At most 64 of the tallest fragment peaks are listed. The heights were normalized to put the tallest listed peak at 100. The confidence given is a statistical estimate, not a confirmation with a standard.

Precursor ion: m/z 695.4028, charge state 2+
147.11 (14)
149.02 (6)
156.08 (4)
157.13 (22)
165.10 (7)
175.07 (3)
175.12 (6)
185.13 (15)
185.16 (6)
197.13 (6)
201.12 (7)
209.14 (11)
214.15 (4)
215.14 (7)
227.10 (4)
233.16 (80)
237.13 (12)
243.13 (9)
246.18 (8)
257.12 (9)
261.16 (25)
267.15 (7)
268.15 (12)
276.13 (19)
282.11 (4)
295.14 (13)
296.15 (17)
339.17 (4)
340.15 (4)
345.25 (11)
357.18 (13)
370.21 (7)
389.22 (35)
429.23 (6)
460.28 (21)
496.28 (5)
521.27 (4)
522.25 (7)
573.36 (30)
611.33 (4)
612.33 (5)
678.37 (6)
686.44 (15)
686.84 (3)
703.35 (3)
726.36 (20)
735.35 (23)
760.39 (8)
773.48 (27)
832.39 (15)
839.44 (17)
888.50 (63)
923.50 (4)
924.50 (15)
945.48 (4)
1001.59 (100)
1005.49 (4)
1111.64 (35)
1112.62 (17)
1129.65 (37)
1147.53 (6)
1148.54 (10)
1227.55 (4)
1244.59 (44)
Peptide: LFQLDSLIDVVK
Posterior probability: 0.99
Elemental formula: C65H108N14O19
Calculated mass: 1388.7915 Da
Bond coverage: 10 of 11
Source protein: Nuclear RNA export factor 7 (Nxf7, Q80SZ6)
Interpreted peaks:
147.11 (14) = y1+
149.02 (6) = unknown
156.08 (4) = unknown
157.13 (22) = unknown
165.10 (7) = unknown
175.07 (3) = unknown
175.12 (6) = unknown
185.13 (15) = unknown
185.16 (6) = unknown
197.13 (6) = unknown
201.12 (7) = internal SL
209.14 (11) = unknown
214.15 (4) = unknown
215.14 (7) = unknown
227.10 (4) = unknown
233.16 (80) = a2+
237.13 (12) = unknown
243.13 (9) = unknown
246.18 (8) = y2+
257.12 (9) = unknown
261.16 (25) = b2+
267.15 (7) = unknown
268.15 (12) = unknown
276.13 (19) = internal FQ
282.11 (4) = unknown
295.14 (13) = unknown
296.15 (17) = unknown
339.17 (4) = unknown
340.15 (4) = unknown
345.25 (11) = y3+
357.18 (13) = internal QLD
370.21 (7) = unknown
389.22 (35) = b3+
429.23 (6) = internal LDSL
460.28 (21) = y4+
496.28 (5) = unknown
521.27 (4) = unknown
522.25 (7) = unknown
573.36 (30) = y5+
611.33 (4) = unknown
612.33 (5) = unknown
678.37 (6) = unknown
686.44 (15) = y6+
686.84 (3) = unknown
703.35 (3) = unknown
726.36 (20) = unknown
735.35 (23) = unknown
760.39 (8) = unknown
773.48 (27) = y7+
832.39 (15) = unknown
839.44 (17) = unknown
888.50 (63) = y8+
923.50 (4) = unknown
924.50 (15) = unknown
945.48 (4) = unknown
1001.59 (100) = y9+
1005.49 (4) = unknown
1111.64 (35) = y10-H2O+
1112.62 (17) = y10-NH3+
1129.65 (37) = y10+
1147.53 (6) = unknown
1148.54 (10) = unknown
1227.55 (4) = unknown
1244.59 (44) = unknown

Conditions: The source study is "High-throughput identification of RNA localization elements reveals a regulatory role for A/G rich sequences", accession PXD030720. Sampled organism(s): Mus musculus. Proteolytic enzyme: trypsin. The measurements were made on Q Exactive HF. Fragment m/z values are singly charged equivalents where a charge could be assigned, and as recorded otherwise.